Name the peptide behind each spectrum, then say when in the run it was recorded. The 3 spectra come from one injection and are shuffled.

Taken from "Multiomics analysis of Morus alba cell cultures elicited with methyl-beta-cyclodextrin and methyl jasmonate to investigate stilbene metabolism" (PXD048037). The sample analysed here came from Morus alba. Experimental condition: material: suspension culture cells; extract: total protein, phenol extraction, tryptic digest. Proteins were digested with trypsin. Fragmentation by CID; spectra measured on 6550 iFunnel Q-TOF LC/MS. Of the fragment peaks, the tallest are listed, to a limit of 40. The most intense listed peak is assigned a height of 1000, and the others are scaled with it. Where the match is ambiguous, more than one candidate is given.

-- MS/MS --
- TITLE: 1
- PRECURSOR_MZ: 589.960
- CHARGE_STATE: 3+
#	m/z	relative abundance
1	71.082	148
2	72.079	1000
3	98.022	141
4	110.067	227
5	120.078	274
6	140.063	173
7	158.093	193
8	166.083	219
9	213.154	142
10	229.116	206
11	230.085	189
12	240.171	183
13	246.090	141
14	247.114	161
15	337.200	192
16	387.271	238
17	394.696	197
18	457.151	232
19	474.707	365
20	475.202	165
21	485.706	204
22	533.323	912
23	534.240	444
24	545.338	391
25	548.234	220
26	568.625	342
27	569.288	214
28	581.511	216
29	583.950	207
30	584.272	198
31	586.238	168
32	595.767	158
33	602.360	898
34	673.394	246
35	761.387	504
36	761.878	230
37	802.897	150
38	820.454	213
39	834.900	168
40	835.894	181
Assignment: VM[Oxidation]LYHQGCFAGGTVLR
Confidence in the match: high, 99%
Close rivals: none found
Peak labels: {"y3": 387.27, "y5": 545.34, "y6": 602.36, "y7": 673.39, "y7++": 337.20, "y8": 820.45, "y14++": 761.39, "y15++": 834.90, "b2": 247.11, "b6++": 394.70, "b8++": 474.71, "b9++": 548.23, "y1-NH3": 158.09, "y15-CH4SO++": 802.90, "p-CH4SO+++": 568.63, "p-H2O+++": 583.95, "imm. V": 72.08}
Elution time: 53.9 minutes

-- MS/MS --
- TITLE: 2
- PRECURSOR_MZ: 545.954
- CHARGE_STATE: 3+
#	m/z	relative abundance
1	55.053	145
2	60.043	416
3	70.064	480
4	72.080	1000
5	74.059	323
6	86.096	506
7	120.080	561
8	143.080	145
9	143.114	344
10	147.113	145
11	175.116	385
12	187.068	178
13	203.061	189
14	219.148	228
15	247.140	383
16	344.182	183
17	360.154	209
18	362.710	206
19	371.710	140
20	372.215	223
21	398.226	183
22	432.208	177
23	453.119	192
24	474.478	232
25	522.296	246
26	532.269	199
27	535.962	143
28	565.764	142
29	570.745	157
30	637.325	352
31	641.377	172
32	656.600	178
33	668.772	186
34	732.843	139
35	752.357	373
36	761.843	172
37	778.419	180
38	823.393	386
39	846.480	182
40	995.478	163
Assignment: KNWIVTAADDSFIR
Confidence in the match: high, 99%
Close rivals: none found
Peak labels: {"y1": 175.12, "y4": 522.30, "y5": 637.33, "y6": 752.36, "y7": 823.39, "y9": 995.48, "b5": 641.38, "b6++": 371.71, "b6-H2O++": 362.71, "b7-H2O++": 398.23, "internal-AA": 143.08, "imm. S": 60.04, "imm. V": 72.08, "imm. T": 74.06, "imm. L/I": 86.10, "imm. F": 120.08}
Elution time: 66.0 minutes

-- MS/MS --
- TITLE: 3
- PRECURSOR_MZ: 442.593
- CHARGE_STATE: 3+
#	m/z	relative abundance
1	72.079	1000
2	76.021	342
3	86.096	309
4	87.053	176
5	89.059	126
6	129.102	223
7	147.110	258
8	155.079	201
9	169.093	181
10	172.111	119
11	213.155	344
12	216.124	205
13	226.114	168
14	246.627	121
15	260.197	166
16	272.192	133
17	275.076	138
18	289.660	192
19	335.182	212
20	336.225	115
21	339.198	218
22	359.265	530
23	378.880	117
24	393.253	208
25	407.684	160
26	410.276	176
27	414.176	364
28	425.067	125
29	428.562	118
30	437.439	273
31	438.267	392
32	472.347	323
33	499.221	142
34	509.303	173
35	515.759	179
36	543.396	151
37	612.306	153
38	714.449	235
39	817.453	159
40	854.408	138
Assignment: VGPALACGNAIVIK
Confidence in the match: high, 99%
Close rivals: none found
Peak labels: {"y1": 147.11, "y2": 260.20, "y3": 359.27, "y4": 472.35, "y5": 543.40, "y5++": 272.19, "y7": 714.45, "y8": 817.45, "b5": 438.27, "b6": 509.30, "b7": 612.31, "b10": 854.41, "a2": 129.10, "a5": 410.28, "internal-GP": 155.08, "internal-CGN": 275.08, "internal-GPAL": 339.20, "imm. V": 72.08, "imm. L/I": 86.10}
Elution time: 61.3 minutes